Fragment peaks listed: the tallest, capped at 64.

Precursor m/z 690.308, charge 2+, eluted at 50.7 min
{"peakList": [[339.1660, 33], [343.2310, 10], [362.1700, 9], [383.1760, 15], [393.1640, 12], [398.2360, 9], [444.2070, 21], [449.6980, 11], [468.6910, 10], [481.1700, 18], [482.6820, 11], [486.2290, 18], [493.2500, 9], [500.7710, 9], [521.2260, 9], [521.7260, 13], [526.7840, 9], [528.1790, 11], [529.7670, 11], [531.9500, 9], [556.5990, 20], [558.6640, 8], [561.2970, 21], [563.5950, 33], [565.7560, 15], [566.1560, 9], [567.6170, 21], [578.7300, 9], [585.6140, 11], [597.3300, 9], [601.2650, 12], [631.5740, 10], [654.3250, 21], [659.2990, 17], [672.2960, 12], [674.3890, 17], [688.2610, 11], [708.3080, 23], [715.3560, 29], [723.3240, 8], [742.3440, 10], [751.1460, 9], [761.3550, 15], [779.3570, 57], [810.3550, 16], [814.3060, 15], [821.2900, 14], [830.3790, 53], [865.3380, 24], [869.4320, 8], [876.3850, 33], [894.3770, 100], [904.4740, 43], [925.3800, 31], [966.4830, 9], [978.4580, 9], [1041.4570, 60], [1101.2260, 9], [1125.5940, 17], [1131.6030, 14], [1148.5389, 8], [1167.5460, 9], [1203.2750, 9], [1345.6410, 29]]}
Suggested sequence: [Gln->pyro-Glu]-QQVFDAM[Oxidation]VEEGK
Confidence: 0.90
Modified residues: cyclisation to pyroglutamate on the N-terminus and oxidation on M7
Elemental formula: C59H90N14O22S
Share of listed intensity explained: 38%
Backbone bonds with an ion: 5 of 11
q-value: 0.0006
Neutral mass: 1378.601 Da
Interpreted peaks: b3 at 339.1660; int(VFD) at 362.1700; y4-H2O at 444.2070; int(FDAM[Oxidation]) at 481.1700; b4 at 486.2290; y9^2+ at 521.2260; y5 at 561.2970; b5 at 601.2650; b6 at 672.2960; y7-CH4SO at 715.3560; y7-H2O at 761.3550; y7 at 779.3570; y8-H2O at 876.3850; y8 at 894.3770; y9 at 1041.4570

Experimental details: Proteins were digested with trypsin. For these measurements the instrument was timsTOF Pro.